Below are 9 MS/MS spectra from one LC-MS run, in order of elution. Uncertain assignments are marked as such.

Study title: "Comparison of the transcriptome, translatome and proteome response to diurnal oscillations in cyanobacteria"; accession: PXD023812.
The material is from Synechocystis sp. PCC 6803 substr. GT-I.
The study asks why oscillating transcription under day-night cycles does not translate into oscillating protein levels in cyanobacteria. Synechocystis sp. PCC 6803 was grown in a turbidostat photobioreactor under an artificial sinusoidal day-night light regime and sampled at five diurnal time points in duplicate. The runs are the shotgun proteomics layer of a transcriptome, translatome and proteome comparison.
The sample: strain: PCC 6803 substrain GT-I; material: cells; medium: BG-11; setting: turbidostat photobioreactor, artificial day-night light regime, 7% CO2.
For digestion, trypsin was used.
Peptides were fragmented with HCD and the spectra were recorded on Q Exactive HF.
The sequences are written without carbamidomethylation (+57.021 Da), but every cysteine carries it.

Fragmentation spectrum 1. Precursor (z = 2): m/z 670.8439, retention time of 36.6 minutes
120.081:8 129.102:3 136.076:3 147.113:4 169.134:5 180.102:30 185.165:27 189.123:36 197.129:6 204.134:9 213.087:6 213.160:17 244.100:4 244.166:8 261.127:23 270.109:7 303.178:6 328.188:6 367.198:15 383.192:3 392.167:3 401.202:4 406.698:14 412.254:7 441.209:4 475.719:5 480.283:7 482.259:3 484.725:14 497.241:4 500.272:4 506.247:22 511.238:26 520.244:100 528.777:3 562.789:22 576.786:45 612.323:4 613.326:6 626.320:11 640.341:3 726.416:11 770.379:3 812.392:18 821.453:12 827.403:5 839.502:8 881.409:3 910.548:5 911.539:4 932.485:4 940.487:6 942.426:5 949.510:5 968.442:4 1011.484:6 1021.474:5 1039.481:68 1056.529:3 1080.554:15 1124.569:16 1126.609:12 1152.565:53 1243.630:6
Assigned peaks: y1-H2O 129.10; Imm-Y 136.08; y1 147.11; b2-CH4SO 197.13; y2 204.13; b2 261.13; y3 367.20; b3 392.17; y4 480.28; y8 821.45; y9-NH3 932.49; y9 949.51; y10 1080.55
Proposed peptide: LM[+15.9949]MQGANVIYGK
Confidence: 0.85
Next best: nothing close
Chemical formula: C58H97N15O17S2
Mass error: +7.8 ppm

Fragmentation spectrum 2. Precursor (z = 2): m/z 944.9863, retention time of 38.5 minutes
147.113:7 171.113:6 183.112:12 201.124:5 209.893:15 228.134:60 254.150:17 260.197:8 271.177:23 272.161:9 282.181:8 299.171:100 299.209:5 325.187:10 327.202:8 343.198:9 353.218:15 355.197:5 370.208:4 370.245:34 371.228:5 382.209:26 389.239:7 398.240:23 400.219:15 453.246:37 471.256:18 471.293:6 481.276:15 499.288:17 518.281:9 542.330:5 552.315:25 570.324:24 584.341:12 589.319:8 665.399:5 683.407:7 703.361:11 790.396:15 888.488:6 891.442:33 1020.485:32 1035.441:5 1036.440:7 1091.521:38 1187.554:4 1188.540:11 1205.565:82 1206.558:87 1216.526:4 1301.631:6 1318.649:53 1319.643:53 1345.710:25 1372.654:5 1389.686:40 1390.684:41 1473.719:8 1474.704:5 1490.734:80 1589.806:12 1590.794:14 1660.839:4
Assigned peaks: y1 147.11; internal VA 171.11; internal VT-H2O 183.11; internal VT 201.12; b3 228.13; internal AVT-H2O 254.15; y2 260.20; a4 271.18; internal AVT 272.16; b4 299.17; internal GVAV 327.20; internal AVTA 343.20; internal AINA 370.21; a5 370.25; y3-H2O 371.23; y3 389.24; b5 398.24; internal TAIN 400.22; a6 471.29; b6-H2O 481.28; b6 499.29; y4 518.28; a7 542.33; b7-H2O 552.32; b7 570.32; y5 589.32; b8-H2O 665.40; b8 683.41; y6 703.36; y7 790.40; y8 891.44; y9 1020.49; y10 1091.52; y11-H2O 1187.55; y11-NH3 1188.54; y11 1205.57; y11 13C 1206.56; y12-NH3 1301.63; y12 1318.65; y12 13C 1319.64; y13-NH3 1372.65; y13 1389.69; y13 13C 1390.68; y14-NH3 1473.72; y14 1490.73; y15 1589.81; y16 1660.84
Proposed peptide: AGVAVTAINAETSNAEEIK at M+1
Confidence: 0.99
Next best: nothing close
Chemical formula: C79H134N22O31

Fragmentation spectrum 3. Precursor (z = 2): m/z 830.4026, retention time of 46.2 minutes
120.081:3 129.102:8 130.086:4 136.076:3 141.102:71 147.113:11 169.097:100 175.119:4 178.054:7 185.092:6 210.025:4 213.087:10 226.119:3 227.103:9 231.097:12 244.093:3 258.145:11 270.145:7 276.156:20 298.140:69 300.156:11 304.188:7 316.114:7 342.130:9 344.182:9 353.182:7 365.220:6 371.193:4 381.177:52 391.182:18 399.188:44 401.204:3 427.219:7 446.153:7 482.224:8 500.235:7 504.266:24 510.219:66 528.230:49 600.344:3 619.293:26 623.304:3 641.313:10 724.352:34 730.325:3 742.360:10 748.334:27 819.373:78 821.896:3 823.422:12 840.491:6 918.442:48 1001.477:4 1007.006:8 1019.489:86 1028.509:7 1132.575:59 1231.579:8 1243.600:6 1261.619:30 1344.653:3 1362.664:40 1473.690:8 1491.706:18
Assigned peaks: y1-H2O 129.10; y1-NH3 130.09; a2 141.10; y1 147.11; b2 169.10; internal ET-H2O 213.09; internal ET 231.10; y2-H2O 258.15; a3 270.15; y2 276.16; b3 298.14; internal VAE 300.16; internal AED 316.11; internal TEL 344.18; a4 371.19; b4-H2O 381.18; y3 391.18; b4 399.19; internal TVAE 401.20; a5 500.24; y4 504.27; b5-H2O 510.22; b5 528.23; y5 619.29; b6-H2O 623.30; b6 641.31; b7-H2O 724.35; y6-H2O 730.33; b7 742.36; y6 748.33; y7 819.37; precursor-NH3^2 821.90; b8-H2O 823.42; y8 918.44; y9-H2O 1001.48; y9 1019.49; y10 1132.58; y11-H2O 1243.60; y11 1261.62; y12-H2O 1344.65; y12 1362.66; y13-H2O 1473.69; y13 1491.71
Proposed peptide: [+26.0157]-AAETELTVAEDLDEK
Confidence: 0.90
Next best: nothing close
Mass error: +1.2 ppm

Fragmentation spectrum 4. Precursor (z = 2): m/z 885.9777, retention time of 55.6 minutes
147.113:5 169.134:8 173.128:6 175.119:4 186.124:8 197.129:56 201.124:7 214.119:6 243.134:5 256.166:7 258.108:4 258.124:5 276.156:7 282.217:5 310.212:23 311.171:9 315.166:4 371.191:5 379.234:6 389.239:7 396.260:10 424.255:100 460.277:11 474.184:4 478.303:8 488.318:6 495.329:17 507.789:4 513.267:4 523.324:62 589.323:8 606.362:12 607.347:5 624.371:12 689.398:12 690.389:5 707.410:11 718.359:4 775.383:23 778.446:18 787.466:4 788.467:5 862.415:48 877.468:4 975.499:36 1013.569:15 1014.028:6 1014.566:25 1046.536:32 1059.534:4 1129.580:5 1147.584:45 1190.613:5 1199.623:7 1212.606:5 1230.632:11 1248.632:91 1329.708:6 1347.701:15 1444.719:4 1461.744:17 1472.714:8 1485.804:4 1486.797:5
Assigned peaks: y1 147.11; a2 169.13; internal VT-CO 173.13; internal NV-CO 186.12; b2 197.13; internal VT 201.12; internal NV 214.12; internal LE 243.13; y2 276.16; a3 282.22; b3 310.21; internal NVT 315.17; y3 389.24; a4 396.26; b4 424.26; y4 460.28; a5 495.33; b5 523.32; y5 589.32; b6-H2O 606.36; b6-NH3 607.35; b6 624.37; b7-H2O 707.41; y6 718.36; y7 775.38; b8-H2O 778.45; y8 862.42; precursor-NH3^2 877.47; y9 975.50; y10 1046.54; y11-H2O 1129.58; y11 1147.58; y12-H2O 1230.63; y12 1248.63; y13 1347.70; y14-NH3 1444.72; y14 1461.74
Proposed peptide: [+26.0157]-LGINVTTAISGEEALEK
Confidence: 0.85
Next best: nothing close
Mass error: -0.1 ppm

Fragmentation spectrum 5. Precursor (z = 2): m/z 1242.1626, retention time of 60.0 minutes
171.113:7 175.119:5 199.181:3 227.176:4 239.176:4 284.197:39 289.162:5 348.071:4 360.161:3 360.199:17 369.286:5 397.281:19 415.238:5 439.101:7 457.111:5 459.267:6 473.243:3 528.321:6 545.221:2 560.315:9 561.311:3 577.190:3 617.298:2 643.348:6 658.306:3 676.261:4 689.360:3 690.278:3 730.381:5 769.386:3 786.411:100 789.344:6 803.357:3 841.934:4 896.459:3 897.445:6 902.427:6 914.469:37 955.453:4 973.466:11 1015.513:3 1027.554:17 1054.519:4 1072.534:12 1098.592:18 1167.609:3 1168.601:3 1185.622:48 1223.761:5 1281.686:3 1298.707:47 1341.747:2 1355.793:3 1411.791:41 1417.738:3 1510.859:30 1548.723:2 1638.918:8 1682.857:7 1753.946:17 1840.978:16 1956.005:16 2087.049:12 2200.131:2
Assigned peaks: b2 171.11; y1 175.12; internal II-CO 199.18; internal II 227.18; b3 284.20; y2 289.16; internal IMD 360.16; y3 360.20; a4 369.29; b4 397.28; y4 459.27; internal IIMD 473.24; b5 528.32; y5 560.32; b6 643.35; y6 689.36; b7 730.38; y7-NH3 769.39; y7 786.41; y8-H2O 896.46; y8-NH3 897.45; y8 914.47; b9-H2O 955.45; b9 973.47; y9 1027.55; b10-H2O 1054.52; b10 1072.53; y10 1098.59; b11-H2O 1167.61; b11-NH3 1168.60; b11 1185.62; b12-NH3 1281.69; b12 1298.71; y13 1411.79; y14 1510.86; y15 1638.92; y16 1753.95; y17 1840.98; y18 1956.01; y19 2087.05; y20 2200.13
Proposed peptide: AVIIMDSN[+0.9840]QVILSAIQPETVANR
Confidence: 0.98
Next best: nothing close
Chemical formula: C107H183N29O36S
Mass error: +0.2 ppm

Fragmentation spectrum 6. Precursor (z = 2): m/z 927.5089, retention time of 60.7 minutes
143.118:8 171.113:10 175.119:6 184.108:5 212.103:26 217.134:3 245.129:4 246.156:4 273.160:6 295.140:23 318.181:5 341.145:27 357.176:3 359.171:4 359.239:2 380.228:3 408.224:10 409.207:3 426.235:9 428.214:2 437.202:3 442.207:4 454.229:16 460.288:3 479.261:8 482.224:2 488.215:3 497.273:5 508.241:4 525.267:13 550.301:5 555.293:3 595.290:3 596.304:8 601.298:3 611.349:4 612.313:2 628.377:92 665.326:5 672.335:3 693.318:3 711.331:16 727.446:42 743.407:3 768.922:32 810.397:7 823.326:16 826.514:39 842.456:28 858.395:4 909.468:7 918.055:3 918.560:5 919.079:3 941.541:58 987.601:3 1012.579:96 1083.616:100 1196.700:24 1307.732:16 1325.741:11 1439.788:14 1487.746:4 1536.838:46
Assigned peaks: a2 143.12; b2 171.11; y1 175.12; internal PN-CO 184.11; internal PN 212.10; internal FP-CO 217.13; internal FP 245.13; y2 246.16; b3 318.18; internal PNT[+27.9949] 341.15; internal NT[+27.9949]L 357.18; internal FPN 359.17; y3 359.24; internal NT[+27.9949]LA 428.21; internal PNT[+27.9949]L 454.23; y4 460.29; internal FPNT[+27.9949] 488.22; internal PNT[+27.9949]LA 525.27; internal PNT[+27.9949]LAA 596.30; y6-NH3 611.35; y6 628.38; y7 727.45; y15^2 768.92; y8 826.51; y9 941.54; y10 1012.58; y11 1083.62; y12 1196.70; y13-H2O 1307.73; y13 1325.74; y14 1439.79; y15 1536.84
Proposed peptide: GIFPNT[+27.9949]LAADVVPATIAR
Confidence: 0.90
Next best: nothing close
Chemical formula: C84H136N22O25
Mass error: -0.8 ppm

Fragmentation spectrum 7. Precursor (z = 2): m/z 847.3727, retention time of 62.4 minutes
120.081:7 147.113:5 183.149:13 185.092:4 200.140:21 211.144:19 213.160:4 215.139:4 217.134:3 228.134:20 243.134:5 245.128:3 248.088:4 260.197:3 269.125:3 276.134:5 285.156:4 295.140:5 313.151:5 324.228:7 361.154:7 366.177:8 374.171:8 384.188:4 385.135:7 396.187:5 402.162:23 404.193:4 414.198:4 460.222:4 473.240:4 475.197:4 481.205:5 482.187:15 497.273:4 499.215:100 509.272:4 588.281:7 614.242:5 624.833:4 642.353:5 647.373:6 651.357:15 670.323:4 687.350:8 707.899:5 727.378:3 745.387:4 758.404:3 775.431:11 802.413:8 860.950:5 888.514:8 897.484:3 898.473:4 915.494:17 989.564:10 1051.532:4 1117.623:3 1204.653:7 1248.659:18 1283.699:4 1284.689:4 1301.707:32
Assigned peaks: Imm-F 120.08; a2 200.14; internal LV 213.16; b2 228.13; y2 248.09; internal PGN 269.13; internal ISC 361.15; internal PPGN 366.18; y4-NH3 385.14; y4 402.16; internal SCLV 460.22; b4 475.20; y5-H2O 481.21; y5-NH3 482.19; y5 499.22; b5 588.28; y6 614.24; b6-NH3 670.32; b6 687.35
Proposed peptide: NISCLVMNFDPPGND at M+1
Confidence: 0.99
Next best: nothing close
Chemical formula: C71H109N19O25S2

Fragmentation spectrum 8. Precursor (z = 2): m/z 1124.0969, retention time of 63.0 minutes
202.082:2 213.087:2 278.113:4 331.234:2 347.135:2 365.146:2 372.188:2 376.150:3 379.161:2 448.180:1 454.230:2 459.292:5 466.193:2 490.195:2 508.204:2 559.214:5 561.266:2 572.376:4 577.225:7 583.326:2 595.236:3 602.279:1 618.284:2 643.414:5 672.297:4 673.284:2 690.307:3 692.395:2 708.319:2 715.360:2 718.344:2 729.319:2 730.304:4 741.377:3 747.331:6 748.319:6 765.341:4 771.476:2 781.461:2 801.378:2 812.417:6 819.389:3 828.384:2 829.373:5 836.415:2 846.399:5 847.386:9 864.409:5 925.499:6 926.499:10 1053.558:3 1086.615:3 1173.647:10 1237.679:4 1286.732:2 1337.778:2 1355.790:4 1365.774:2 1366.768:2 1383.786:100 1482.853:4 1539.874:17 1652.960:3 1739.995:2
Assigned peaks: internal NS 202.08; b2-H2O 213.09; internal YN 278.11; y3 331.23; internal YNS-H2O 347.14; internal YNS 365.15; internal NSLG 372.19; b3-H2O 376.15; internal TYN 379.16; y4 459.29; internal TYNS 466.19; b4-H2O 490.20; b4 508.20; y5 572.38; b5-H2O 577.23; b5 595.24; y6 643.41; b6-H2O 690.31; y13^2 692.40; b6 708.32; b7-H2O 747.33; b7-NH3 748.32; b7 765.34; y7 771.48; a8 836.42; b8-H2O 846.40; b8-NH3 847.39; b8 864.41; y10 1086.62; y11 1173.65; y12 1286.73; y13-H2O 1365.77; y13-NH3 1366.77; y13 1383.79; y14 1482.85; y15 1539.87; y16 1652.96; y17 1740.00
Proposed peptide: ETYNSLGVPISS[+27.9949]TVQAIQAIK
Confidence: 0.50
Next best: ETYNSLGVPISST[+27.9949]VQAIQAIK (0.35)
The doubt is over which residue is modified.

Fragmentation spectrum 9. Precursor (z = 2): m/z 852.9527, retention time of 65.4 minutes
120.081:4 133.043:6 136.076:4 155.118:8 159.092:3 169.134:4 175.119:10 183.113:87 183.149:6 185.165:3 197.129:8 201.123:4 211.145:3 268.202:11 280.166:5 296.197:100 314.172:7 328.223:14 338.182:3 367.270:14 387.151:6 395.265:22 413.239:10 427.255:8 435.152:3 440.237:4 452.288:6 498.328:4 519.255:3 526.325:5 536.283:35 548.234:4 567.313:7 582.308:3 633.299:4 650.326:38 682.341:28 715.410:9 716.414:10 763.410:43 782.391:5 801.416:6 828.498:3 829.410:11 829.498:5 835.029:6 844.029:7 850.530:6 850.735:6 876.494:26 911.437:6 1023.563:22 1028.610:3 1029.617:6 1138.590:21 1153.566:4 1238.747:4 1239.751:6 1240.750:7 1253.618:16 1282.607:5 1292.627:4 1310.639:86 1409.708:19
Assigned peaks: Imm-F 120.08; Imm-Y 136.08; a2 155.12; y1 175.12; b2 183.11; a3 268.20; b3 296.20; y2 338.18; a4 367.27; internal VGDD 387.15; b4 395.27; internal GDDF 435.15; b5 452.29; y4-NH3 519.26; y4 536.28; b6 567.31; y5-NH3 633.30; y5 650.33; b7 682.34; y6 763.41; a8 801.42; b8 829.41; y7 876.49; y8 1023.56; y9 1138.59; y10 1253.62; y11-H2O 1292.63; y11 1310.64; y12 1409.71
Proposed peptide: [+26.0157]-VGLVGDDFIINPTYR
Confidence: 0.90
Next best: nothing close
Mass error: +1.5 ppm